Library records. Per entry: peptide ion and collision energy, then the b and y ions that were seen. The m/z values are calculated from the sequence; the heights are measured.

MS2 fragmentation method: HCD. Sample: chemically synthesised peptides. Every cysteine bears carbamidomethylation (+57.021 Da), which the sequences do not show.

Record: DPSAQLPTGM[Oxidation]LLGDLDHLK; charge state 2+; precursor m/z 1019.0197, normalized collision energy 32
147.113 4 y1
213.087 10 b2
260.197 3 y2
300.119 14 b3
371.156 14 b4
397.256 14 y3
499.215 80 b5
512.283 4 y4
612.299 100 b6
625.367 16 y5
713.374 33 y13(2+)
740.394 4 y6
769.916 10 y14(2+)
797.415 24 y7
869.464 3 y16(2+)
910.499 14 y8
961.506 17 y18(2+)
1023.583 10 y9
1297.646 3 b13
1328.688 3 y12
1425.741 91 y13
1538.825 11 y14

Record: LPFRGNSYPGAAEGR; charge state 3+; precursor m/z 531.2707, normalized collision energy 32
175.119 2 y1
211.144 2 b2
232.140 9 y2
329.169 54 y7(2+)
361.183 2 y3
386.709 3 b7(2+)
432.220 8 y4
468.240 2 b8(2+)
503.257 13 y5
560.279 43 y6
657.331 100 y7
685.378 3 b6
691.334 7 y13(2+)
739.860 25 y14(2+)
772.410 22 b7
935.473 23 b8

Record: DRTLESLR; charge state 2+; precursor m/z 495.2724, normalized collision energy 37
175.119 49 y1
272.135 9 b2
288.203 4 y2
373.183 4 b3
375.235 28 y3
437.759 100 y7(2+)
486.267 23 b4
504.278 26 y4
615.310 23 b5
617.362 26 y5
702.342 28 b6
718.409 45 y6
815.426 11 b7

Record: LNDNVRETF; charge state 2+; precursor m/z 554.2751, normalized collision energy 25
166.086 45 y1
228.134 36 b2
267.134 10 y2
326.177 3 y5(2+)
343.161 12 b3
440.712 4 y7(2+)
457.204 4 b4
471.736 23 b8(2+)
497.733 9 y8(2+)
552.278 42 y4
651.346 21 y5
712.374 4 b6
765.389 27 y6
841.416 11 b7
880.416 100 y7
942.464 17 b8
994.459 57 y8

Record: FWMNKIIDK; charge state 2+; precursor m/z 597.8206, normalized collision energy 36
147.113 47 y1
262.140 55 y2
334.155 65 b2
375.224 28 y3
488.308 22 y4
524.286 27 y8(2+)
616.403 17 y5
730.446 40 y6
820.417 16 b6
861.486 100 y7
1047.566 15 y8

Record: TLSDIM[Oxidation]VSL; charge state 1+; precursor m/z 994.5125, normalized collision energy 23
417.198 8 b4
465.238 37 y4
530.282 14 b5
578.322 7 y5
677.317 44 b6
693.349 2 y6
776.386 100 b7
780.381 14 y7
863.418 29 b8

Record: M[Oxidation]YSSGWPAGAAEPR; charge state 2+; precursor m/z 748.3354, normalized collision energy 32
175.119 3 y1
272.172 24 y2
311.106 19 b2
384.704 3 y8(2+)
398.138 6 b3
401.214 2 y3
472.251 3 y4
542.192 2 b5
543.289 2 y5
600.310 7 y6
671.347 5 y7
728.271 3 b6
768.400 100 y8
954.479 9 y9
1011.501 15 y10
1098.533 18 y11
1185.565 23 y12
1348.628 3 y13

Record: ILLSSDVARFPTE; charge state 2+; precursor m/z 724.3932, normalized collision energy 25
148.060 3 y1
227.175 100 b2
249.108 3 y2
340.259 20 b3
346.161 34 y3
427.292 8 b4
478.282 3 b9(2+)
493.229 17 y4
511.251 1 y9(2+)
514.324 1 b5
551.816 2 b10(2+)
554.767 2 y10(2+)
600.343 1 b11(2+)
611.309 17 y11(2+)
629.350 5 b6
649.330 13 y5
650.867 2 b12(2+)
667.851 4 y12(2+)
720.367 24 y6
728.419 3 b7
799.456 2 b8
819.436 10 y7
934.463 13 y8
955.557 11 b9
1021.495 20 y9
1102.625 16 b10
1108.527 42 y10
1221.611 35 y11
1334.695 3 y12

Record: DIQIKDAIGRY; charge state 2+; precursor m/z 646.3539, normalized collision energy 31
182.081 2 y1
229.118 34 b2
338.182 2 y2
357.177 100 b3
395.204 20 y3
411.727 7 y7(2+)
468.269 8 y8(2+)
470.261 12 b4
508.288 11 y4
532.298 32 y9(2+)
555.817 13 b10(2+)
579.325 36 y5
588.840 30 y10(2+)
598.356 3 b5
694.352 66 y6
713.383 5 b6
784.420 3 b7
822.447 95 y7
897.504 2 b8
935.531 56 y8
1063.589 18 y9